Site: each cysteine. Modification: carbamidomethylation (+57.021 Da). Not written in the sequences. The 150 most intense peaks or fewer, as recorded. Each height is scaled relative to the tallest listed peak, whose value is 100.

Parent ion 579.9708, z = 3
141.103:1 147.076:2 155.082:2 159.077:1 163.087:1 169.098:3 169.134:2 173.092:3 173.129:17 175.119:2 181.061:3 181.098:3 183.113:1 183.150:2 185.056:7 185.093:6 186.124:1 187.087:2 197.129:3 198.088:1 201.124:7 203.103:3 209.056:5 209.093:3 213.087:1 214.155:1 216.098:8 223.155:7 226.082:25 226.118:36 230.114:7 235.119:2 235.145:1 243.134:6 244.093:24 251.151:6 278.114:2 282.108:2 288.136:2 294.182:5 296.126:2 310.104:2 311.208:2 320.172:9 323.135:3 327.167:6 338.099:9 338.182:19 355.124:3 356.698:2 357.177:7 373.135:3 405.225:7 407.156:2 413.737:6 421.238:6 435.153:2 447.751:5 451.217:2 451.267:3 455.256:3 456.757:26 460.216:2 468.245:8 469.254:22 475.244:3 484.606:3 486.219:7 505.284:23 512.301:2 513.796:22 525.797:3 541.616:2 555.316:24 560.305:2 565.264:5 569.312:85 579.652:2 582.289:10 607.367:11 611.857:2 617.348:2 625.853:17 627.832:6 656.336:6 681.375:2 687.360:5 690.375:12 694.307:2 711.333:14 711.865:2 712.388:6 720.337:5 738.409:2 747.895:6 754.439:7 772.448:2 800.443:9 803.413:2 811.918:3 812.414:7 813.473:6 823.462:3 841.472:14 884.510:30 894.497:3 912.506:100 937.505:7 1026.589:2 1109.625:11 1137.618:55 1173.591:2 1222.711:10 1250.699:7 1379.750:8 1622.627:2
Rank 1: SLHLRFSAPQIENEP
Confidence: almost certain
Bond coverage: 12 of 14 | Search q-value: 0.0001 | Measured neutral mass: 1736.891 Da
Peak assignments: int AP-CO (141.103) | int SA (159.077) | int AP (169.098) | a2 (173.129) | b2-H2O (183.113) | b2 (201.124) | int EN-CO (216.098) | int LH-CO (223.155) | int EN-H2O (226.082) | int PQ (226.118) | int IE (243.134) | int EN (244.093) | int LH (251.151) | b3-H2O (320.172) | b3 (338.182) | int ENE-H2O (355.124) | int IEN (357.177) | int ENE (373.135) | b7^2+ (421.238) | b8-H2O^2+ (447.751) | b4 (451.267) | b8^2+ (456.757) | int PQIE (468.245) | int IENE (486.219) | b9^2+ (505.284) | b10-H2O^2+ (560.305) | b10^2+ (569.312) | int PQIEN (582.289) | b5 (607.367) | b11^2+ (625.853) | b12-H2O^2+ (681.375) | b12^2+ (690.375) | y6-H2O (711.333) | b6 (754.439) | b14-NH3^2+ (803.413) | b14^2+ (811.918) | a7 (813.473) | b7-H2O (823.462) | b7 (841.472) | a8 (884.510) | b8-H2O (894.497) | b8 (912.506) | a10 (1109.625) | b10 (1137.618) | a11 (1222.711) | b11 (1250.699) | b12 (1379.750)

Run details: MHC-II (I-Ab) complexes were immunoprecipitated with Y-3P antibody, acid-eluted and cleaned by SCX and C18 solid-phase extraction. Bacterial pellets were lysed in SDC and digested with Lys-C/trypsin. Nano-LC C18 reversed phase with positive-mode HCD DDA on a Q Exactive. Measurement was carried out with no protease digestion. The mass spectrometer used for acquisition was Q Exactive.